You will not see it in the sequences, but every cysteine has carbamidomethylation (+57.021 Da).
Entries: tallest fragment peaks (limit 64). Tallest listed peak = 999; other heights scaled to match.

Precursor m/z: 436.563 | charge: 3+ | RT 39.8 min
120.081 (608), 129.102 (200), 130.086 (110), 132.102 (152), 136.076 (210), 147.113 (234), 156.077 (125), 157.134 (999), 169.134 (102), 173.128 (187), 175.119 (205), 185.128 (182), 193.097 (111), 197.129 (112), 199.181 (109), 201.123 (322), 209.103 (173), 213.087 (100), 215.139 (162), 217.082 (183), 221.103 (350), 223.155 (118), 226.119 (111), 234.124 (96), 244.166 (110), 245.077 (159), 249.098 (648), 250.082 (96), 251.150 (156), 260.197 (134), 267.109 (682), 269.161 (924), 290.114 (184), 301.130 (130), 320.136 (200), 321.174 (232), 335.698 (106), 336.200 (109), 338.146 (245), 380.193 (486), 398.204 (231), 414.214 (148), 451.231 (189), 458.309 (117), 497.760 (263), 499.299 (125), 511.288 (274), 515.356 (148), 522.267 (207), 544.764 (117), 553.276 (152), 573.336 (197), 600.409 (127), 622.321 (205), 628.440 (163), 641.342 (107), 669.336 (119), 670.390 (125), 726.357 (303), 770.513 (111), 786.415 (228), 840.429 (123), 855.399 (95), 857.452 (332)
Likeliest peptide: ALEHAFQLEHI, probability 99%
PTMs: none
Bonds covered: 9 of 10
Protein: Cytoplasmic dynein 1 heavy chain 1 (DYNC1H1, Q14204)
Termini: one end was not made by the enzyme
Ions assigned: immonium F at 120.08, y1 at 132.10, a2 at 157.13, b2 at 185.13, internal HA at 209.10, b4++ at 226.12, internal EH-H2O at 249.10, y2-H2O at 251.15, internal EH at 267.11, y2 at 269.16, internal EHA-H2O at 320.14, internal EHA at 338.15, y3-H2O at 380.19, y3 at 398.20, b4 at 451.23, y8++ at 497.76, y4 at 511.29, b5 at 522.27, y9-H2O++ at 553.28, y5-NH3 at 622.32, a6 at 641.34, b6 at 669.34, y6 at 786.42, y7-NH3 at 840.43, y7 at 857.45

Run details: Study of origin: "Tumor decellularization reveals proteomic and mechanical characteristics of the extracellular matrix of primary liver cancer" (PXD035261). Species: Homo sapiens. The protease used was trypsin. The instrument in this experiment was Orbitrap Fusion Lumos; ions were fragmented by HCD.